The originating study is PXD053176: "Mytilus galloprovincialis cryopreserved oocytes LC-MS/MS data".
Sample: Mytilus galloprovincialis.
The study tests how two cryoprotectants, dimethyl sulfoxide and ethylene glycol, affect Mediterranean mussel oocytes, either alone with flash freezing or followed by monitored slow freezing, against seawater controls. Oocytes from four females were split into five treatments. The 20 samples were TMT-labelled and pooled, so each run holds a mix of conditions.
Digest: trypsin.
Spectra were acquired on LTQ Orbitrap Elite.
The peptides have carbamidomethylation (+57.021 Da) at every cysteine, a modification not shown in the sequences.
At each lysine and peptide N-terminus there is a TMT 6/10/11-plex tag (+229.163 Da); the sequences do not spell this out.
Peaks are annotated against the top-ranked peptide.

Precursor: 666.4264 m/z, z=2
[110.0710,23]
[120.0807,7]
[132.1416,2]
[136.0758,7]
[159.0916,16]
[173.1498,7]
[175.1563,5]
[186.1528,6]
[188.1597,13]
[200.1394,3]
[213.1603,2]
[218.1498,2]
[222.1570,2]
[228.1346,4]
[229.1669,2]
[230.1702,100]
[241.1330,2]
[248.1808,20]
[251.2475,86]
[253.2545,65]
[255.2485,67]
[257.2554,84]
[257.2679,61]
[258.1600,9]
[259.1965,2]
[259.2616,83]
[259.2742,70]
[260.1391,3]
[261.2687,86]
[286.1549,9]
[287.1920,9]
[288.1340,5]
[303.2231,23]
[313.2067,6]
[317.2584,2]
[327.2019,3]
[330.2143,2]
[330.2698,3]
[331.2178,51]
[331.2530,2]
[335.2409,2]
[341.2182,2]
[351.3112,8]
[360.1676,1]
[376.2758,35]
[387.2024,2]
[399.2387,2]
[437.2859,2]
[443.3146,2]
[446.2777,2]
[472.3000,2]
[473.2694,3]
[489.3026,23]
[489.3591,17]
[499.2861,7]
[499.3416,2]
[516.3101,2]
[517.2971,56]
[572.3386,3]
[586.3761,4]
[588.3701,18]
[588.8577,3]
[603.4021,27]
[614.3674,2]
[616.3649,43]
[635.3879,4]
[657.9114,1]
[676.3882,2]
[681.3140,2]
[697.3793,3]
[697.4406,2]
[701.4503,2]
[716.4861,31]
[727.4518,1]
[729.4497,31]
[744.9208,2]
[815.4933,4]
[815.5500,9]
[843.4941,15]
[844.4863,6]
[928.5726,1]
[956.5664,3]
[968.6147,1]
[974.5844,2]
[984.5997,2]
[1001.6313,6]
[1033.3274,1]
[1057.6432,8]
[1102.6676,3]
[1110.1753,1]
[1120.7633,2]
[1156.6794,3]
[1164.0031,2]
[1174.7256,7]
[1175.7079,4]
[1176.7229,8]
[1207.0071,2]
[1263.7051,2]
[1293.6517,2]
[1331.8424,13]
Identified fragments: 376.2758 (y1 +K) | 489.3591 (y2 +I) | 603.4021 (y3 +N) | 716.4861 (y4 +L) | 815.5500 (y5 +V) | 1001.6313 (y6 +W) | 331.2178 (b1 +T) | 517.2971 (b2 +W) | 616.3649 (b3 +V) | 729.4497 (b4 +L) | 843.4941 (b5 +N) | 586.3761 (y3-NH3) | 984.5997 (y6-NH3) | 499.2861 (b2-H2O) | 303.2231 (a1) | 489.3026 (a2) | 588.3701 (a3) | 701.4503 (a4) | 815.4933 (a5) | 657.9114 (prec-NH3^2) | 1331.8424 (prec) | 327.2019 (int. VLN) | 341.2182 (int. LNI) | 399.2387 (int. WVL) | 159.0916 (imm W) | 230.1702 (whole tag)
Proposed peptide: TWVLNIK
Confidence: confident, 99%
Competing matches: none
PTMs: only the fixed ones
Precursor error: +0.3 ppm
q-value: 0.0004
Neutral mass: 1330.838 Da